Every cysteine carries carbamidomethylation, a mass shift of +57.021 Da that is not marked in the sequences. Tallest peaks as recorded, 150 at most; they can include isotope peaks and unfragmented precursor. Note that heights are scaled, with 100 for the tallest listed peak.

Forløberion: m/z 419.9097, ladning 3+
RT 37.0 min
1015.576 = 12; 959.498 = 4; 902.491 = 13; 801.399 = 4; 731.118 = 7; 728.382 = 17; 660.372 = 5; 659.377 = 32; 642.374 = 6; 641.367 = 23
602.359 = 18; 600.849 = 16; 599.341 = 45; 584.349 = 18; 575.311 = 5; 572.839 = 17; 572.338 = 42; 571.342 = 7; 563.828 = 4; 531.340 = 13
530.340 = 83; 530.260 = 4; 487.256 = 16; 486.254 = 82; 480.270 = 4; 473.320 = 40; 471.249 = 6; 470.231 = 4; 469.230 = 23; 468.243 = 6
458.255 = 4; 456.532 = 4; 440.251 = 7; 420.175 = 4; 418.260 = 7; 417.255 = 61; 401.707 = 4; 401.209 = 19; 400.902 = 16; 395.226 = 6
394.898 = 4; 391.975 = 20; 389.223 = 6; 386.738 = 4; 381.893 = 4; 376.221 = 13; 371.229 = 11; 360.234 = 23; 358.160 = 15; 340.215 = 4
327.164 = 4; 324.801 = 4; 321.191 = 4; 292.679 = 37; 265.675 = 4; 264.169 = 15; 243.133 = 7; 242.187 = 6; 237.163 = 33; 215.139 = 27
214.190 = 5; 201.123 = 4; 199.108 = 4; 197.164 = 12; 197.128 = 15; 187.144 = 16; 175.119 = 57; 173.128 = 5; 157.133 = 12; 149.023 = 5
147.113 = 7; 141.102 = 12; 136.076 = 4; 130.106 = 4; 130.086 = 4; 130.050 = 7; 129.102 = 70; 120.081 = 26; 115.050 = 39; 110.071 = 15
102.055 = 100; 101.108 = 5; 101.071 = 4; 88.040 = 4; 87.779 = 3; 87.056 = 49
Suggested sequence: KLEDLELK(+114.04)R (near certain, 99%)
Modified residues: a diglycine remnant of ubiquitin on K8 | Formula: C54H96N16O18 | Theoretical neutral mass: 1256.7088 Da | Backbone bonds with an ion: 7 of 8 | Species: Mus musculus | Observed mass: 1256.707 Da
Fragment ions: 88.040: imm(D), 101.108: a1+, 102.055: imm(E), 175.119: y1+, 214.190: a2+, 242.187: b2+, 265.675: y3++, 321.191: y4-H2O++, 358.160: internal LED, 371.229: b3+, 386.738: y5++, 417.255: y2+, 418.260: y2+ isotope, 468.243: b4-H2O+, 469.230: b4-NH3+, 470.231: b4-NH3+ isotope, 486.254: b4+, 487.256: b4+ isotope, 530.340: y3+, 531.340: y3+ isotope, 571.342: a5+, 599.341: b5+, 641.367: y4-H2O+, 642.374: y4-H2O+ isotope, 659.377: y4+, 728.382: b6+

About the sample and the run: Sample: Mus musculus. Conditions of this sample: material: macrophages; treatment: lipopolysaccharide; extract: K-ε-GG ubiquitin remnant peptide enrichment. Enzymatic digestion was performed using trypsin. The measurements used Q Exactive as the mass spectrometer and HCD for fragmentation.